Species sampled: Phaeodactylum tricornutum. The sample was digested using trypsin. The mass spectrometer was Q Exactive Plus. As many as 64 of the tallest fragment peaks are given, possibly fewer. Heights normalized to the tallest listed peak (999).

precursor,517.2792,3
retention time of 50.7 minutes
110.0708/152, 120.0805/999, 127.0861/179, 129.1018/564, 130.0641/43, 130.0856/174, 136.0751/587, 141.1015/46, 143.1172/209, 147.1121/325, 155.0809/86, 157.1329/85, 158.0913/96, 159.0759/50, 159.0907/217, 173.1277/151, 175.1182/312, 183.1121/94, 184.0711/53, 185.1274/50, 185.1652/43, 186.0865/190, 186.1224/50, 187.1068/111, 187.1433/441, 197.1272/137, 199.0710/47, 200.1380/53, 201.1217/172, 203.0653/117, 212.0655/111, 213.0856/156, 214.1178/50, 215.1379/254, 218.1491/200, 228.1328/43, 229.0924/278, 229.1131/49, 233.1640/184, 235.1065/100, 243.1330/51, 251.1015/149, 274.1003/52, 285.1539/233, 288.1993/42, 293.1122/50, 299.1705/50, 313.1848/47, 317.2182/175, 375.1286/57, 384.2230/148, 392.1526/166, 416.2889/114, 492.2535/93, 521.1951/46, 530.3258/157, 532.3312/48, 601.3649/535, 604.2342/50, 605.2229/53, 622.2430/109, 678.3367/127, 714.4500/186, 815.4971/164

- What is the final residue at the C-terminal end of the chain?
  Residue: lysine (K).

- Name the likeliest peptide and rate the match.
  NNYETITIANVVAK
Posterior probability: 99%

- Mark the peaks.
  y1-H2O: 129.10
y1-NH3: 130.09
imm(Y): 136.08
y1: 147.11
y2-H2O: 200.14
y2-NH3: 201.12
b2-NH3: 212.07
y2: 218.15
b2: 229.09
ANV internal: 285.15
IAN internal: 299.17
NVV internal: 313.18
y3: 317.22
b3-NH3: 375.13
ANVV internal: 384.22
b3: 392.15
y4: 416.29
b4: 521.20
y5: 530.33
y6: 601.36
b5-H2O: 604.23
b5-NH3: 605.22
b5: 622.24
y7: 714.45
y8: 815.50

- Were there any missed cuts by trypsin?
  No missed cleavages.

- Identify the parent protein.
  Cathepsin propeptide inhibitor domain-containing protein (PTTT1_LOCUS477, A0A8J9S156), residues 81 to 94.

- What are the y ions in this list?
  y1, y2, y3, y4, y5, y6, y7 and y8.